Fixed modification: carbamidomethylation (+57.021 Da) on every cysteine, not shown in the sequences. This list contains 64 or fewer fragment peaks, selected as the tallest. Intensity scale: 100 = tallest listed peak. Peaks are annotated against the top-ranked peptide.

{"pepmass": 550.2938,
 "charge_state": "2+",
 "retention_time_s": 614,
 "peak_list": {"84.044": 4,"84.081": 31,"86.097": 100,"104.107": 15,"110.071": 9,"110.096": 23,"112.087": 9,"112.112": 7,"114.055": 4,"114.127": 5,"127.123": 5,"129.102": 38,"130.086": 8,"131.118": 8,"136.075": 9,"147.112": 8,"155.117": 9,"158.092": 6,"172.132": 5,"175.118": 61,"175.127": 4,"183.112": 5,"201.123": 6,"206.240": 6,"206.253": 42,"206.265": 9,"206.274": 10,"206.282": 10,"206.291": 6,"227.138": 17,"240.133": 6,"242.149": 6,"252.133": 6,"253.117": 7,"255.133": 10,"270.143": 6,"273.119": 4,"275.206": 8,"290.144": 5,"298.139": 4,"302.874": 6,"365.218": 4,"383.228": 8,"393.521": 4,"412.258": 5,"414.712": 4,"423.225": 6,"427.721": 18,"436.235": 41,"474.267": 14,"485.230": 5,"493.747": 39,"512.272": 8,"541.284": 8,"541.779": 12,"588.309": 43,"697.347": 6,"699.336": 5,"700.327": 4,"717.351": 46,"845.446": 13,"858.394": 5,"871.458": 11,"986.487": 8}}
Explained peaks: none
Top hit: unknown

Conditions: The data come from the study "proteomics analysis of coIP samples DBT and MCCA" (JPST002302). Sample source (organism): Mus musculus. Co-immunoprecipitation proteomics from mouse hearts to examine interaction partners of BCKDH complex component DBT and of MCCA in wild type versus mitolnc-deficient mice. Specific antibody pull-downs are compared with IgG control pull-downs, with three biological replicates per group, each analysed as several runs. The sample: treatment: anti-MCCA antibody pull-down. Digest: trypsin. Fragmentation was carried out by HCD, with Q Exactive as the instrument.